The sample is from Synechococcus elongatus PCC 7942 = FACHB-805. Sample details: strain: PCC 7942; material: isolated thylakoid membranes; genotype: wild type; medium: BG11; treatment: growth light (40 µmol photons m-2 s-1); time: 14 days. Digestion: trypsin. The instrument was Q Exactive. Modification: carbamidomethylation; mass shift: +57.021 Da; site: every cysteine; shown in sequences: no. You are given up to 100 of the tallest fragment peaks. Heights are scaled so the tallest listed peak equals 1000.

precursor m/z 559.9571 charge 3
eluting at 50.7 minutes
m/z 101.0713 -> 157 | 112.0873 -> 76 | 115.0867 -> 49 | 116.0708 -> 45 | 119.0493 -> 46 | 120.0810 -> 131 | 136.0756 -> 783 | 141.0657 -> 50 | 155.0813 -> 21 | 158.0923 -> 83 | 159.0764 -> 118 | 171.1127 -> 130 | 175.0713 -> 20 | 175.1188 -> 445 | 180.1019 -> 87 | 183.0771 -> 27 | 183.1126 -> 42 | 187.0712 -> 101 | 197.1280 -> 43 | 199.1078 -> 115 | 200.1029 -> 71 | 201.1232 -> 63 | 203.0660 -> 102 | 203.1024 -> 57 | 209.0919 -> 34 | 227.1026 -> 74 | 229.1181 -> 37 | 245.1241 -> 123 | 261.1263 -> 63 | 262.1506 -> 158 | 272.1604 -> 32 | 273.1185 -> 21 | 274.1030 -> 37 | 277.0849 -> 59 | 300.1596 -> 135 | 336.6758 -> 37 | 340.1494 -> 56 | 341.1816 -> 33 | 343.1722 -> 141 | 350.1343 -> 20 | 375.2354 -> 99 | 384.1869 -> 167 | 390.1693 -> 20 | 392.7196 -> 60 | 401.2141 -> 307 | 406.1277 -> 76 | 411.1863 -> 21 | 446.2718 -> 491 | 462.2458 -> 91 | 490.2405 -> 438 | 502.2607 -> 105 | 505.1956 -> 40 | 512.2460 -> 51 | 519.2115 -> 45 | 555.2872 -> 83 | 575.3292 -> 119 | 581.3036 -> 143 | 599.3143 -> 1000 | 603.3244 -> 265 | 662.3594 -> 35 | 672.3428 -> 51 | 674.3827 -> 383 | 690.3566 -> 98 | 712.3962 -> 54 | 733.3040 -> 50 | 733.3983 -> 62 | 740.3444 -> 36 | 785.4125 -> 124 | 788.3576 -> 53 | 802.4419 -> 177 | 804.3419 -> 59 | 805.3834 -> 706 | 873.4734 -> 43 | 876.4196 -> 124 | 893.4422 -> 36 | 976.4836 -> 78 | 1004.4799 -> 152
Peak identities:
imm. Q: 101.0713
imm. R-NH3: 112.0873
imm. F: 120.0810
y1-NH3: 158.0923
GE-CO internal: 159.0764
SD-CO internal: 175.0713
y1: 175.1188
LS-H2O internal: 183.1126
GE internal: 187.0712
AQ internal: 200.1029
LS internal: 201.1232
SD internal: 203.0660
LD internal: 229.1181
y2-NH3: 245.1241
y2: 262.1506
ALS internal: 272.1604
SDA internal: 274.1030
b6-H2O++: 336.6758
b3: 343.1722
y3: 375.2354
y7-H2O++: 392.7196
y4: 446.2718
a4: 462.2458
b4: 490.2405
a5: 575.3292
b5: 603.3244
a6: 662.3594
b6-H2O: 672.3428
y6: 674.3827
b6: 690.3566
y7-NH3: 785.4125
b7-NH3: 788.3576
y7: 802.4419
b7: 805.3834
y8: 873.4734
b8: 876.4196
a9: 976.4836
b9: 1004.4799
Rank 1: RGEFLSDAQLDALSR
Assignment confidence: 0.99
Error: +0.8 ppm
Peptide ends: one end was not made by the enzyme
Order not shown by the fragments: R1-E3, L10-D11